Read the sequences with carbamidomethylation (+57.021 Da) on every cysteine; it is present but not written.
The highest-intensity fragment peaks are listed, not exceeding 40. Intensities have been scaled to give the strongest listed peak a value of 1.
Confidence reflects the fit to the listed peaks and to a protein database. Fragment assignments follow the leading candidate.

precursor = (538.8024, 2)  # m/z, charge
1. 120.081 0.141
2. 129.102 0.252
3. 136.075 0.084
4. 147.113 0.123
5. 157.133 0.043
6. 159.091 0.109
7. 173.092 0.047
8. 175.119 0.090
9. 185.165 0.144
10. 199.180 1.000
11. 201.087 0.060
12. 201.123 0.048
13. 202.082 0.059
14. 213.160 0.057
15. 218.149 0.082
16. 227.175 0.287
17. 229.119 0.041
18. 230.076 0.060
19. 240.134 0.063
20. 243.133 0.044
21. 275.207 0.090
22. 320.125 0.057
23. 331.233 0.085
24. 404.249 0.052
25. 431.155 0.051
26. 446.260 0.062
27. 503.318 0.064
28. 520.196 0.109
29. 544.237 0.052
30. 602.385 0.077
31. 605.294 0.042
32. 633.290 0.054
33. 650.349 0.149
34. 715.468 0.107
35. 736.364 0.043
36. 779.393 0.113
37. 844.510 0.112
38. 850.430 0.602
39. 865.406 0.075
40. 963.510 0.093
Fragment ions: 147.11 (y1+ +K), 218.15 (y2+ +A), 331.23 (y3+ +I), 446.26 (y4+ +D), 650.35 (y6+ +GF), 779.39 (y7+ +E), 850.43 (y8+ +A), 963.51 (y9+ +I), 227.18 (b2+ +II), 129.10 (y1-H2O+), 201.12 (y2-NH3+), 199.18 (a2+), 173.09 (int. AE-CO), 201.09 (int. AE), 229.12 (int. DI), 320.13 (int. GFD), 120.08 (F immonium)
Candidate peptides: {"IIAEGFDIAK": 0.99}
Molecular formula: C50H81N11O15
Mass error: -1.0 ppm
Matched intensity: 66%
Cleavages seen: 8 of 9
Residues the ladder does not order: G5-F6

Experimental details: Cleavage enzyme: trypsin. The peptides were measured on Q Exactive HF.